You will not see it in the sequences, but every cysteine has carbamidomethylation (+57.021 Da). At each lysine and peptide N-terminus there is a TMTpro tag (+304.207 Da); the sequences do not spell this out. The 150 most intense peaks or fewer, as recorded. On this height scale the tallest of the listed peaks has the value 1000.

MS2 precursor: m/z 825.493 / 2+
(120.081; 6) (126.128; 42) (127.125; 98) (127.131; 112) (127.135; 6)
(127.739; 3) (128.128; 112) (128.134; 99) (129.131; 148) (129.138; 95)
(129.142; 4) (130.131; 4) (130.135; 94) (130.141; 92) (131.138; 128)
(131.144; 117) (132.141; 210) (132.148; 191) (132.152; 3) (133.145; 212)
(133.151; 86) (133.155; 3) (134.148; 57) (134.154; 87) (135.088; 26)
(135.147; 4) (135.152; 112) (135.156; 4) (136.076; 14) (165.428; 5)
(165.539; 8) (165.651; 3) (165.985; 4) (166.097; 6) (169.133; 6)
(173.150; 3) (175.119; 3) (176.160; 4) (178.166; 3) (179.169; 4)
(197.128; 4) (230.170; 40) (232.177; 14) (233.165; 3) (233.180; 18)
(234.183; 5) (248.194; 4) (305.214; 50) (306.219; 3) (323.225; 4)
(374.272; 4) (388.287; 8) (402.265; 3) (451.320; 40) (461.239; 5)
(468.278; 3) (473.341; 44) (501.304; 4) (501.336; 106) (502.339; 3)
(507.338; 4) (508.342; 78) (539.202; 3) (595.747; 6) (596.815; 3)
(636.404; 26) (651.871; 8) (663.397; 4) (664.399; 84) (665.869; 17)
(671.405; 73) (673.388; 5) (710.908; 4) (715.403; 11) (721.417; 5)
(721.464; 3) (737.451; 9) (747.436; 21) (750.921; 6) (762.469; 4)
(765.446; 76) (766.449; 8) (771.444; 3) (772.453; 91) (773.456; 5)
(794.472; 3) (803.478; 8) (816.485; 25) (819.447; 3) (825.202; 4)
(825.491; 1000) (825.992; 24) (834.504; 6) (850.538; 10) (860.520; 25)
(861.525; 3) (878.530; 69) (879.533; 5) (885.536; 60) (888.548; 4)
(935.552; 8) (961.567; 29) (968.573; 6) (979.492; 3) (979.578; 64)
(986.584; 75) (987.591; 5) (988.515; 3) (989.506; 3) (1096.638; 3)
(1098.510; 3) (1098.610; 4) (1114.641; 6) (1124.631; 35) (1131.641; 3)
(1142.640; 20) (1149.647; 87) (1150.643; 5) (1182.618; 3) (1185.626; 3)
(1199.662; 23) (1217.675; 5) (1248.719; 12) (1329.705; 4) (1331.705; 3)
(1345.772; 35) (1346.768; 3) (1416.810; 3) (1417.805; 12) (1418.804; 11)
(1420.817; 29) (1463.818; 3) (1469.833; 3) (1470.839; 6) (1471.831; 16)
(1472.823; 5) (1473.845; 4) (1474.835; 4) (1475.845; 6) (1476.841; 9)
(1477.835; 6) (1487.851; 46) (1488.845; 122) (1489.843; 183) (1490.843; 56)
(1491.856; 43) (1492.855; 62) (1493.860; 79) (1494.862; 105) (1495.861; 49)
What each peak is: 451.320 y1 +K | 508.342 y2 +G | 671.405 y3 +Y | 772.453 y4 +T | 885.536 y5 +L | 986.584 y6 +T | 1149.647 y7 +Y | 1248.719 y8 +V | 402.265 b1 +P | 501.336 b2 +V | 664.399 b3 +Y | 765.446 b4 +T | 878.530 b5 +L | 979.578 b6 +T | 1142.640 b7 +Y | 1199.662 b8 +G | 968.573 y6-H2O | 1131.641 y7-H2O | 747.436 b4-H2O | 860.520 b5-H2O | 961.567 b6-H2O | 1124.631 b7-H2O | 374.272 a1 | 473.341 a2 | 636.404 a3 | 737.451 a4 | 850.538 a5 | 1114.641 a7 | 816.485 precursor-H2O²⁺ | 825.491 precursor²⁺ | 136.076 imm Y | 305.214 whole tag | 126.128 reporter | 127.125 reporter | 127.131 reporter | 127.135 reporter | 128.128 reporter | 128.134 reporter | 129.131 reporter | 129.138 reporter | 129.142 reporter | 130.131 reporter | 130.135 reporter | 130.141 reporter | 131.138 reporter | 131.144 reporter | 132.141 reporter | 132.148 reporter | 132.152 reporter | 133.145 reporter | 133.151 reporter | 133.155 reporter | 134.148 reporter | 134.154 reporter | 135.147 reporter | 135.152 reporter | 135.156 reporter | 306.219 whole tag+i | 502.339 b2+i | 766.449 b4+i | 773.456 y4+i | 825.992 precursor²⁺+i | 861.525 b5-H2O+i | 879.533 b5+i | 987.591 y6+i | 1150.643 y7+i
Best candidate: PVYTLTYGK
Conf.: near certain
Modified residues: only the fixed ones | Molecular formula: C66[13C]14H126N12[15N]4O20 | Theoretical neutral mass: 1648.9685 Da | Matched intensity: 78% | Cleavages seen: 8 of 8 | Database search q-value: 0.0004 | Taxon: Mus musculus

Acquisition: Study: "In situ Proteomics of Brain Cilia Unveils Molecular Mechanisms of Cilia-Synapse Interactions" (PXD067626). In terms of species, the sample is from Mus musculus. Conditions of this sample: extract: streptavidin-enriched biotinylated proteins; fraction: fraction 10. The proteins had been digested by trypsin. The spectra were recorded with HCD fragmentation.